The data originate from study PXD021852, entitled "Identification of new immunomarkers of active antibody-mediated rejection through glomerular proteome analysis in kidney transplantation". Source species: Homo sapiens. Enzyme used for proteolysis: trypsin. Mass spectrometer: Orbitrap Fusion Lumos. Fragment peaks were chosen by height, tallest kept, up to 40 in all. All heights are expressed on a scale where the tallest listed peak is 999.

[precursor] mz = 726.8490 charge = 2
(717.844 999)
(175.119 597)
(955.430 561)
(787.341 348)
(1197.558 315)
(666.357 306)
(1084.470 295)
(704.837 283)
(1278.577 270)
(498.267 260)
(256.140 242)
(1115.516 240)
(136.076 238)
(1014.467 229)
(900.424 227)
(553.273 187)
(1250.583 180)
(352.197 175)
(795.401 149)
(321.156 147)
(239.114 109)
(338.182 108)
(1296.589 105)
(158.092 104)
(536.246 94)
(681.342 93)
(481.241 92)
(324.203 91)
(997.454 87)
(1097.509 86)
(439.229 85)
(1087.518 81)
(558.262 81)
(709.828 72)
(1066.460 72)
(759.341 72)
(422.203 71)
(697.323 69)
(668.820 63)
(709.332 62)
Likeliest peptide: [Formyl]-ARLEC[Carbamidomethyl]EINTYR (high)
Modifications: formylation on the N-terminus and carbamidomethylation on C5
Chemical formula: C60H97N19O21S
Error: +0.5 ppm
Intensity explained: 89%
Cleavages seen: 9 of 10
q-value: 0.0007
Peak labels: y1 = 175.119 | y2 = 338.182 | y3 = 439.229 | y4 = 553.273 | y5 = 666.357 | y6 = 795.401 | y7 = 955.430 | y8 = 1084.470 | y9 = 1197.558 | b2 = 256.140 | b4 = 498.267 | b6 = 787.341 | b7 = 900.424 | b8 = 1014.467 | b9 = 1115.516 | b9^2 = 558.262 | b10 = 1278.577 | y1-NH3 = 158.092 | y2-NH3 = 321.156 | y3-NH3 = 422.203 | y4-NH3 = 536.246 | y8-H2O = 1066.460 | y10-NH3^2 = 668.820 | b2-NH3 = 239.114 | b3-NH3 = 352.197 | b4-NH3 = 481.241 | b9-H2O = 1097.509 | a6 = 759.341 | a9 = 1087.518 | a10 = 1250.583 | precursor-H2O^2 = 717.844 | imm Y = 136.076